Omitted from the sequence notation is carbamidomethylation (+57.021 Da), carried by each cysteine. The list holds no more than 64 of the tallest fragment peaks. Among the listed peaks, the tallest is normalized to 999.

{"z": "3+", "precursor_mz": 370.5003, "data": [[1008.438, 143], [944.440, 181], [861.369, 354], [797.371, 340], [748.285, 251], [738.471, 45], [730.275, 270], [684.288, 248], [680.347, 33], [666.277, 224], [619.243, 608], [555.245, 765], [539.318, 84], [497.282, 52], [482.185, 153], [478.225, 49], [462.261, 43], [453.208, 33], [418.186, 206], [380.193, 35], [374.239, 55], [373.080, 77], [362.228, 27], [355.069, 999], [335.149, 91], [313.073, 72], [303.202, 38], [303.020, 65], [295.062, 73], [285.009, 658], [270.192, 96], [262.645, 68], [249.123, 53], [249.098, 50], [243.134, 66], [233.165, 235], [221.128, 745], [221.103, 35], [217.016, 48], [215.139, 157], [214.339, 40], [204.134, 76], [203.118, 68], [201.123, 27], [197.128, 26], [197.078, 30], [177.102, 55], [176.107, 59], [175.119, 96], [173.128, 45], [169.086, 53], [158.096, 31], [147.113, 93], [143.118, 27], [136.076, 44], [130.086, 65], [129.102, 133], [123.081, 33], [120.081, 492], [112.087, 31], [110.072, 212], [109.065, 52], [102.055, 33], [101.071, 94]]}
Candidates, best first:
1. TFLEHM(+15.99)CR (confidence 99%)
Mods: oxidation on M6
Elemental formula: C46H72N14O14S2
Monoisotopic mass: 1108.4794 Da
Precursor error: -0.3 ppm
Intensity explained: 54%
Backbone bonds with an ion: 7 of 7
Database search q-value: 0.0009
Protein: Pyruvate kinase PKM (PKM, P14618)
Protein's organism: Homo sapiens
Precursor neutral mass: 1108.479 Da
Residues the ladder does not order: none
Peak assignments:
555.245  parent++
221.128  a2+
619.243  y4+
120.081  immonium F
861.369  y6+
797.371  y6-CH4SO+
730.275  y5-H2O+
748.285  y5+
684.288  y5-CH4SO+
110.072  immonium H
418.186  y3-CH4SO+
944.440  y7-CH4SO+
482.185  y3+
1008.438  y7+
175.119  y1+
335.149  y2+
249.123  b2+
380.193  LEH internal
102.055  immonium E
112.087  immonium R-NH3

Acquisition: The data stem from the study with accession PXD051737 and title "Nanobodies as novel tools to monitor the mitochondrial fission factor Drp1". Sample organism: Homo sapiens. Recorded for this sample: strain: U2OS; material: cell lysate pull-down (bound fraction); extract: nanotrap immunoprecipitation. Proteins were proteolysed with trypsin. MS/MS acquired on Q Exactive HF. The peak lists were processed by MaxQuant, which moves fragments of known charge to their 1+ m/z.